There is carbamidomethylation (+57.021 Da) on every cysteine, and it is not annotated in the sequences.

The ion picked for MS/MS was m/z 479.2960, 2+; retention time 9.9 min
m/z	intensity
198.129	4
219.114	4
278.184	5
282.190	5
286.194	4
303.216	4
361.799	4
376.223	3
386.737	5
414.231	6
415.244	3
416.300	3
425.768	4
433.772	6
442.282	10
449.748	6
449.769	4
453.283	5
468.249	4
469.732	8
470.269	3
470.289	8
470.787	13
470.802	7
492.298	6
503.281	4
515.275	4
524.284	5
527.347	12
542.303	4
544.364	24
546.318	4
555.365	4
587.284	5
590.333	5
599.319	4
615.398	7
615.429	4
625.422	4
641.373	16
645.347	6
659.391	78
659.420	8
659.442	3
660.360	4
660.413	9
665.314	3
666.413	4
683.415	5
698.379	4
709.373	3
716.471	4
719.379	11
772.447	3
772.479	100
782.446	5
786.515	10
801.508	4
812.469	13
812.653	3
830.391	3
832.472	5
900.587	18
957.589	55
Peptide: GKLDQLKR
ID confidence: confident, 98%
Also possible: none close
Elemental formula: C41H76N14O12
Error: +0.8 ppm
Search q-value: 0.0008
Labelled peaks: 303.22 [y2], 416.30 [y3], 544.36 [y4], 659.39 [y5], 772.48 [y6], 386.74 [y6^2+], 900.59 [y7], 414.23 [b4], 542.30 [b5], 286.19 [y2-NH3], 641.37 [y5-H2O], 442.28 [y7-NH3^2+], 524.28 [b5-H2O], 470.29 [parent-H2O^2+], 470.79 [parent-NH3^2+], 957.59 [parent]

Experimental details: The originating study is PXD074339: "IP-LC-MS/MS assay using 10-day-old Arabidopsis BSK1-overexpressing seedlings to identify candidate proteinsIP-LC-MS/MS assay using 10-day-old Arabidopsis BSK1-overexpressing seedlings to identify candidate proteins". Organism: Arabidopsis thaliana. Recorded for this sample: material: seedlings; time: 10 days; extract: anti-GFP immunoprecipitation. The digestion used trypsin. Spectra were recorded on timsTOF Pro using CID fragmentation.